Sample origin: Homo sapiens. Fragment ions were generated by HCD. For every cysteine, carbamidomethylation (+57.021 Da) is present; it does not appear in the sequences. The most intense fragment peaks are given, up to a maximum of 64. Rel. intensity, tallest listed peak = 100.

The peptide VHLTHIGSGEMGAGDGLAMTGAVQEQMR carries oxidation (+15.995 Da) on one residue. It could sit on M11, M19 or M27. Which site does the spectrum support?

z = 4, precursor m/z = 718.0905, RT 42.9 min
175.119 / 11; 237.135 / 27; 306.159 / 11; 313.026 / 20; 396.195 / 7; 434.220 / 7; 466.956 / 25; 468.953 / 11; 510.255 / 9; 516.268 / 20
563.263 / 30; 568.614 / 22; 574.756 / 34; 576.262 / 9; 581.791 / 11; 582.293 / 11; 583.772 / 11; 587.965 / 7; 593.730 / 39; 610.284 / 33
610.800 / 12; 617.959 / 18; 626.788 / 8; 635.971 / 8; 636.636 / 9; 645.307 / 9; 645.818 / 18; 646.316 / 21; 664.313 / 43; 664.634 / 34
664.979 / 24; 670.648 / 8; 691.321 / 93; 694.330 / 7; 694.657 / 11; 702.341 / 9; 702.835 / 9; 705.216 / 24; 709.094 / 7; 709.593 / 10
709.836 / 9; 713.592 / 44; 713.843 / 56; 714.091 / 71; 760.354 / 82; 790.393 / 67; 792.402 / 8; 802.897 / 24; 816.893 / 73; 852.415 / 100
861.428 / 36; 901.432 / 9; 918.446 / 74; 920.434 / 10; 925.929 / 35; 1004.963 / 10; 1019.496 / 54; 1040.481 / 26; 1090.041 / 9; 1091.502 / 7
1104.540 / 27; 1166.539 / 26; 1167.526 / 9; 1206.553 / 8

The modified site is M19, giving VHLTHIGSGEMGAGDGLAM[Oxidation]TGAVQEQMR. Checked against b16++ at 760.354, b17++ at 816.893 and b18++ at 852.415: M19 fits, no fit for M11. Fits M19, not M27: y5 at 691.321, y6 at 790.393 and y8 at 918.446.

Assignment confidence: 0.99
Assigned peaks: 175.119 (y1), 237.135 (b2), 306.159 (y2), 434.220 (y3), 510.255 (y9++), 516.268 (b10++), 563.263 (y4), 568.614 (b18+++), 574.756 (y10-H2O++), 581.791 (b11++), 582.293 (b11++ M+1), 583.772 (y10++), 610.284 (y11-H2O++), 645.818 (b13++), 646.316 (b13++ M+1), 691.321 (y5), 713.592 (p-H2O++++), 713.843 (p-NH3++++), 714.091 (p-NH3++++ M+1), 760.354 (b16++), 790.393 (y6), 816.893 (b17++), 852.415 (b18++), 861.428 (y7), 901.432 (y8-NH3), 918.446 (y8), 925.929 (b19++), 1004.963 (b21++), 1019.496 (y9), 1040.481 (b22++), 1166.539 (y10)